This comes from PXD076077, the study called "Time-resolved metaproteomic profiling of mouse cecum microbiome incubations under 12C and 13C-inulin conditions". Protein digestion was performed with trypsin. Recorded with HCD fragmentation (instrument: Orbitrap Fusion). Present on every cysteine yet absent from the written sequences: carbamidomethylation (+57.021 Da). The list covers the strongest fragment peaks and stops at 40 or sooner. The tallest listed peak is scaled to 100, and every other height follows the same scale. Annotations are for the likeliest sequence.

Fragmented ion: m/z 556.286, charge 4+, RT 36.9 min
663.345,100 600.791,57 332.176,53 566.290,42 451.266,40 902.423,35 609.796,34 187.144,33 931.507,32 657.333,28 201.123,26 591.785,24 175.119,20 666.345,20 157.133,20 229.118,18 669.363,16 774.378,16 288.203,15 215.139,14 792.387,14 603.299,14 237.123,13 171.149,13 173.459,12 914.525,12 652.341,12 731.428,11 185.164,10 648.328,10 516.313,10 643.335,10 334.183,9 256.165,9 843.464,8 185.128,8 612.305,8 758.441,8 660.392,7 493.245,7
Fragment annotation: 175.12 [y1 +R]; 288.20 [y2 +L]; 451.27 [y3 +Y]; 566.29 [y4 +D]; 663.35 [y5 +P]; 332.18 [y5(2+)]; 792.39 [y6 +E]; 229.12 [b2 +EV]; 609.80 [b12(2+)]; 774.38 [y6-18]; 493.25 [b9-18(2+)]; 600.79 [b12-18(2+)]; 657.33 [b13-18(2+)]; 201.12 [a2]
Possible peptides:
#1 EVLGTHTHQAGSLVEPDYLR (confidence 90%)
Modifications: none; Chemical formula: C97H152N28O32; Theoretical neutral mass: 2221.1127 Da; Cleavages seen: 8 of 19; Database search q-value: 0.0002; Neutral mass: 2221.115 Da